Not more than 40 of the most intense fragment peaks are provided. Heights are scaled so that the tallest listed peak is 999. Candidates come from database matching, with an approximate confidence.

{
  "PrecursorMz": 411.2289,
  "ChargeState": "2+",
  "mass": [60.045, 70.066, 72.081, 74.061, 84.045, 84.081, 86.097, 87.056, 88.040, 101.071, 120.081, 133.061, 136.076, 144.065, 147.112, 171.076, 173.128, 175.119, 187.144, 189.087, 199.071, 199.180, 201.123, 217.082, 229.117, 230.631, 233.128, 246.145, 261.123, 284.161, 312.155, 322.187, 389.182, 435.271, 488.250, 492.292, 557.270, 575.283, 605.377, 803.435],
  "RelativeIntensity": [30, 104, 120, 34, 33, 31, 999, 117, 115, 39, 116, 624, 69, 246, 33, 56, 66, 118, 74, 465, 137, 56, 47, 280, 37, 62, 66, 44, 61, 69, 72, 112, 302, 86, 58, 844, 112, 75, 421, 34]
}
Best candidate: DTLGIFR
Certainty: firm, 99%
Alternatives: nothing close
Modified residues: none; Elemental formula: C37H60N10O11; Explained intensity: 59%; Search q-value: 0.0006; Precursor neutral mass: 820.443 Da; Residues the ladder does not order: D1-T2
Peaks accounted for: Imm-T at 74.061, Imm-L/I at 86.097, a1 at 88.040, Imm-F at 120.081, y1 at 175.119, a2 at 189.087, b2-H2O at 199.071, b2 at 217.082, b3-H2O at 312.155, y2 at 322.187, y3 at 435.271, y4 at 492.292, y5 at 605.377

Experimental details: Sampled organism(s): Arabidopsis thaliana. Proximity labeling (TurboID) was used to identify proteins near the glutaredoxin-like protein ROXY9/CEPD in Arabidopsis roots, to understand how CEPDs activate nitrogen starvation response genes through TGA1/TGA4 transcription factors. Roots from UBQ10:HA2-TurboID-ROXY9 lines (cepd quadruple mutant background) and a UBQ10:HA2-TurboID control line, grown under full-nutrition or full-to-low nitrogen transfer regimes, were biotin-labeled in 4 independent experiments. Proteolytic enzyme: trypsin. Measurements were performed with Q Exactive HF as the instrument. Processing: isotope clusters collapsed and converted to charge 1; other peaks left as measured.